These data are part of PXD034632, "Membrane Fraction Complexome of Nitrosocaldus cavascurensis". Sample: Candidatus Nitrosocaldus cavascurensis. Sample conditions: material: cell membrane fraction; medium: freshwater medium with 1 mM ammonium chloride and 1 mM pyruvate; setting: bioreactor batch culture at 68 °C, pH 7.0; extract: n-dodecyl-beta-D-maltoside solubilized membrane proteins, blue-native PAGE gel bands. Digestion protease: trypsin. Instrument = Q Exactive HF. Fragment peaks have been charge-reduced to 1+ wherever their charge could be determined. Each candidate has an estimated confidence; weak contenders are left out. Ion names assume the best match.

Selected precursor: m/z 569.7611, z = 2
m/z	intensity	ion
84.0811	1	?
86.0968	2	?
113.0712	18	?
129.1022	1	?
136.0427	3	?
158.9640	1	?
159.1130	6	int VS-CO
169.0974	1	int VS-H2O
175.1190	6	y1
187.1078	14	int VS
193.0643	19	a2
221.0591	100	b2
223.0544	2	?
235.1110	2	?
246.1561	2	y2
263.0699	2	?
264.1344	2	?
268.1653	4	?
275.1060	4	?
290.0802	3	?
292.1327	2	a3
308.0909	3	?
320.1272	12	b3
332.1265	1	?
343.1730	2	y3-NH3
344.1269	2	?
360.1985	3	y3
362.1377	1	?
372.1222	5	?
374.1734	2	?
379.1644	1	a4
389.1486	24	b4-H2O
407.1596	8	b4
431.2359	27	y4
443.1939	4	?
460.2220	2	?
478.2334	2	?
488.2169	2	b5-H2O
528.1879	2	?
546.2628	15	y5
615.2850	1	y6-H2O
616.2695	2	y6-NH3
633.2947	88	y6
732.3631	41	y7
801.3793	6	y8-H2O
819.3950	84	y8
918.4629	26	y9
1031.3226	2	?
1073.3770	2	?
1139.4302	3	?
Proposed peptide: GM[Dioxidation]VSVSDANAR (probable)
Modifications: dioxidation on M2
Formula: C43H75N15O19S
Calculated monoisotopic mass: 1137.5084 Da
Mass error: -0.7 ppm
Share of listed intensity explained: 87%
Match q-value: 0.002
Order taken from the database: G1-M2